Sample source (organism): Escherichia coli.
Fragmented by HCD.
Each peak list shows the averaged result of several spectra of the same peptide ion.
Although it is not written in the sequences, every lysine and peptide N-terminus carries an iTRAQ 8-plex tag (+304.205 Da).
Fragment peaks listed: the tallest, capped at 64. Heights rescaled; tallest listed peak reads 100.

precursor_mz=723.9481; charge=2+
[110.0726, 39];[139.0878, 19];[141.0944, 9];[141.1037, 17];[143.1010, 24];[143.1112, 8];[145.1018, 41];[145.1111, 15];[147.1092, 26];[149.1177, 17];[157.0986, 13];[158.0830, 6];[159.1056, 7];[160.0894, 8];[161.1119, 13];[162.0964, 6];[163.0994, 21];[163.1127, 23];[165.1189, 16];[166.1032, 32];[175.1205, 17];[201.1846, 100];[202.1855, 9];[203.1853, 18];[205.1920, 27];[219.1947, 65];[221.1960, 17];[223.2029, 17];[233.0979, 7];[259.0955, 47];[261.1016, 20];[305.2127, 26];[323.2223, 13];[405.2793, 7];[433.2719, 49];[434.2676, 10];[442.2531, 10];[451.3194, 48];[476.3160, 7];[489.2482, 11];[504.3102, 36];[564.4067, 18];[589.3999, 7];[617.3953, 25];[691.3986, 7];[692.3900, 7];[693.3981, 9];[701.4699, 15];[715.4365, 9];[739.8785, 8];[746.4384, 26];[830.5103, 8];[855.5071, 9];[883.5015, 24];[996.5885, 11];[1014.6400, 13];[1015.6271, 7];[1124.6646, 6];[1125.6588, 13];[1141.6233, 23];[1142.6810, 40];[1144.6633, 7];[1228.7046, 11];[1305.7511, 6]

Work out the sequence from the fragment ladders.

A neutral mass of 1445.882 Da follows from the precursor at m/z 723.9481 with charge 2+.

Here is the y series, read from the C-terminus and starting from water plus a proton (19.018):
y1 451.3194: +432.3016 = K(+304.21)
y2 564.4067: +113.0873 = L/I
y3 701.4699: +137.0632 = H
y4 830.5103: +129.0404 = E
y6 1014.6400: +184.1297 = maybe A + L/I; order not shown
The whole peptide (MH+) lies 432.25 above the last y ion, matching Q with the terminal +304.21

b ladder, starting at 1.007 for a proton, read from the N-terminus:
b1 433.2719: +432.2646 = Q with the terminal +304.21
b2 504.3102: +71.0383 = A
b3 617.3953: +113.0851 = L/I
b4 746.4384: +129.0431 = E
b5 883.5015: +137.0631 = H
b6 996.5885: +113.0870 = L/I
From the last b ion to the whole peptide (MH+, less water): 432.29 = K(+304.21)

The matched peptide is QAIEHIK, calculated mass 1445.882 Da. Note that the steps do not separate L from I.

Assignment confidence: 0.99
Ion assignments:
110.0726 → immonium H
305.2127 → cleaved tag
405.2793 → a1
433.2719 → b1
434.2676 → b1 isotope
442.2531 → b5²⁺
451.3194 → y1
476.3160 → a2
504.3102 → b2
564.4067 → y2
589.3999 → a3
617.3953 → b3
701.4699 → y3
715.4365 → precursor-NH3²⁺
746.4384 → b4
830.5103 → y4
855.5071 → a5
883.5015 → b5
996.5885 → b6
1014.6400 → y6
1015.6271 → y6 isotope